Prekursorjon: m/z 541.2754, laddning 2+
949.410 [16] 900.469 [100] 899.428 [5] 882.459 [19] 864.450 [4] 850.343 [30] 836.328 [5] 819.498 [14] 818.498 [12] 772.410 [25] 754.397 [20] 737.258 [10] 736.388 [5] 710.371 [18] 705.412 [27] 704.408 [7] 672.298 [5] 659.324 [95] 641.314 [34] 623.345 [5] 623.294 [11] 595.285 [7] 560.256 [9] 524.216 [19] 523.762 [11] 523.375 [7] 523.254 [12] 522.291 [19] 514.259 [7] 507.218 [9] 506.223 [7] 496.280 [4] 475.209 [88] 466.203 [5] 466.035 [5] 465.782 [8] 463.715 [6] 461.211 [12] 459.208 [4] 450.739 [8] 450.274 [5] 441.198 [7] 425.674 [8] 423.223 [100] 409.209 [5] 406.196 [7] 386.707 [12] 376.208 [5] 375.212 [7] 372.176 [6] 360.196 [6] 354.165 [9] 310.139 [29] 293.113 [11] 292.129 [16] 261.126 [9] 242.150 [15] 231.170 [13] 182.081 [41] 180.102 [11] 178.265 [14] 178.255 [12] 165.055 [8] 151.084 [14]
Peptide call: EEISTVLQY, 99%
PTMs: none | Monoisotopic mass: 1080.5339 Da | Explained intensity: 54% | Bond coverage: 6 of 8 | Order not shown by the fragments: E1-I3
Peak labels:
- 900.47: b8
- 423.22: y3
- 659.32: b6
- 182.08: y1
- 641.31: b6-18
- 310.14: y2
- 772.41: b7
- 754.40: b7-18
- 882.46: b8-18
- 522.29: y4
- 710.37: y6
- 292.13: y2-18
- 242.15: LQ internal
- 293.11: y2-17
- 354.17: b3-18
- 560.26: b5
- 441.20: b4-18
- 406.20: y3-17
- 372.18: b3
- 623.35: y5
- 459.21: b4

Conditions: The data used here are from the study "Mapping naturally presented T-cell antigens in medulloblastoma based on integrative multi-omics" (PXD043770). Source organism: Homo sapiens. The sample: material: brain tumor tissue; clinical group: medulloblastoma; extract: HLA class I immunoprecipitation (W6/32). No protease step here; the peptides were measured undigested. Peptides were fragmented with CID and the spectra were recorded on Orbitrap Fusion Lumos.